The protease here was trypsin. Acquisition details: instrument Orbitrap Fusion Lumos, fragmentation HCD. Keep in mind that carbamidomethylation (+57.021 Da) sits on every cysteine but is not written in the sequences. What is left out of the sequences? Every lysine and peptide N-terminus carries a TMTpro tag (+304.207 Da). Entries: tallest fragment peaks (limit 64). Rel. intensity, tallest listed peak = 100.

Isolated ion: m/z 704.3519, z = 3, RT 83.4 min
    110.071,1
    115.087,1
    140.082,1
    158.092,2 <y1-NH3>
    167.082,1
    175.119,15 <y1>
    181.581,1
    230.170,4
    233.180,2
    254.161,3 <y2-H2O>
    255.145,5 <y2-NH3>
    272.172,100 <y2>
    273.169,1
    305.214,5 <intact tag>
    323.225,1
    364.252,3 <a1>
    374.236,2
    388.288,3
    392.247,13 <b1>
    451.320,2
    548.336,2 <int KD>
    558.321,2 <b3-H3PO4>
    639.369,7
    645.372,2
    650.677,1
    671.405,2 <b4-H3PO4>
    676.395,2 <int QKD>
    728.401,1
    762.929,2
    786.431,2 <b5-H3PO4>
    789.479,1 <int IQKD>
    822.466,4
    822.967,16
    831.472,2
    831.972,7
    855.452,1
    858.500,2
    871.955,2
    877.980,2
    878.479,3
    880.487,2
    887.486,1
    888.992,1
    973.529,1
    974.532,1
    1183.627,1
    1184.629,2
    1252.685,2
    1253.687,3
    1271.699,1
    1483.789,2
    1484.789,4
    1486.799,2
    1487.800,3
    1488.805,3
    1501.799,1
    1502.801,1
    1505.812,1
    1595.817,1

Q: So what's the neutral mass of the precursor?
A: The m/z less the proton mass (1.00728), all multiplied by 3, is 2110.034 Da.

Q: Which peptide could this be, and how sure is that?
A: SPS[Phospho]IDS[Phospho]IQKDPR
Confidence: probable, 90%
Lower-ranked matches: S[Phospho]PSIDS[Phospho]IQKDPR (outside chance, 5%)

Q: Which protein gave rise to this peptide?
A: Catenin delta-2 (CTNND2, Q9UQB3), residues 532 to 543 (other genes whose proteins hold it: 1).

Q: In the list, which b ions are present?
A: b1.

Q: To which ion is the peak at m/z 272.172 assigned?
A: m/z 272.172 is due to y2, that is, the last 2 residues (PR), charge 1+.